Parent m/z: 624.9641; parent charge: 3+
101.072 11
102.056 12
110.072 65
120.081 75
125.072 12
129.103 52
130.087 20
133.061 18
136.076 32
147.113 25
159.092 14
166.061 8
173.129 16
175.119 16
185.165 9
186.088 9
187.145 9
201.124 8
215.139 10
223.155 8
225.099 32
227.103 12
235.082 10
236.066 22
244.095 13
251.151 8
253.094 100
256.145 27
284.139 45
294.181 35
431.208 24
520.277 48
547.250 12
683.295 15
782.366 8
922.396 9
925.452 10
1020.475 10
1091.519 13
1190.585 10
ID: DHPWFVASQ[Deamidated]FHPEFK [95%]
Precursor mass error: +3.9 ppm
Bond coverage: 7 of 14
Protein match: CTP synthase (pyrG, P13242)
Species: Bacillus subtilis
Stretches of unproven order: D1-H2, P3-F5, S8-H11, P12-E13
Assigned peaks:
101.072 11 unassigned
102.056 12 immonium E
110.072 65 immonium H
120.081 75 immonium F
125.072 12 unassigned
129.103 52 y1-H2O+
130.087 20 y1-NH3+
133.061 18 unassigned
136.076 32 unassigned
147.113 25 y1+
159.092 14 immonium W
166.061 8 unassigned
173.129 16 unassigned
175.119 16 unassigned
185.165 9 unassigned
186.088 9 unassigned
187.145 9 unassigned
201.124 8 unassigned
215.139 10 unassigned
223.155 8 unassigned
225.099 32 a2+
227.103 12 internal PE
235.082 10 b2-H2O+
236.066 22 unassigned
244.095 13 unassigned
251.151 8 unassigned
253.094 100 b2+
256.145 27 internal PW-CO
284.139 45 internal PW
294.181 35 y2+
431.208 24 internal PWF
520.277 48 y4+
547.250 12 unassigned
683.295 15 b5+
782.366 8 b6+
922.396 9 unassigned
925.452 10 unassigned
1020.475 10 y8+
1091.519 13 y9+
1190.585 10 y10+

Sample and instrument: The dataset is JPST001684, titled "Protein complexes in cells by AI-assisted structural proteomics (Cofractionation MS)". The sample was taken from Bacillus subtilis subsp. subtilis str. 168. Recorded for this sample: strain: 168. Cleavage enzyme: trypsin. MS instrument: Q Exactive.